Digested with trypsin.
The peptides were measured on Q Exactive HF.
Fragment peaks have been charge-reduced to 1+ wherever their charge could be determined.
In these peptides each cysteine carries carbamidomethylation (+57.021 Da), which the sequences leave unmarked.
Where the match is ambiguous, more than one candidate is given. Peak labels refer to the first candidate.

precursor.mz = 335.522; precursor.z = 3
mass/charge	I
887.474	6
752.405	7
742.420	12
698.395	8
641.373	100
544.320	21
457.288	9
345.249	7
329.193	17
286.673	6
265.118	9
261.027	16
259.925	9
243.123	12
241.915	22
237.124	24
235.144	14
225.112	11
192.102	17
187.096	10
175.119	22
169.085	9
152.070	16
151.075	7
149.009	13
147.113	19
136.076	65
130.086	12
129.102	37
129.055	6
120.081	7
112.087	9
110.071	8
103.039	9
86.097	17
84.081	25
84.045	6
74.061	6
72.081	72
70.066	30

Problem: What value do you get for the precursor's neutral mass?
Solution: 1003.544 Da. Working: subtract the proton mass 1.00728 from the m/z, then multiply by 3.

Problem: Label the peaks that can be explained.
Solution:
* 175.12 = y1
* 329.19 = y3
* 457.29 = y4
* 544.32 = y5
* 641.37 = y6
* 742.42 = y7
* 887.47 = y8-H2O
* 235.14 = a2
* 237.12 = internal YT-CO
* 265.12 = internal YT
* 70.07 = imm. P
* 72.08 = imm. V
* 74.06 = imm. T
* 84.08 = imm. K-NH3
* 112.09 = imm. R-NH3
* 136.08 = imm. Y

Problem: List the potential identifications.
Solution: VYTPSKGPR, probability 0.99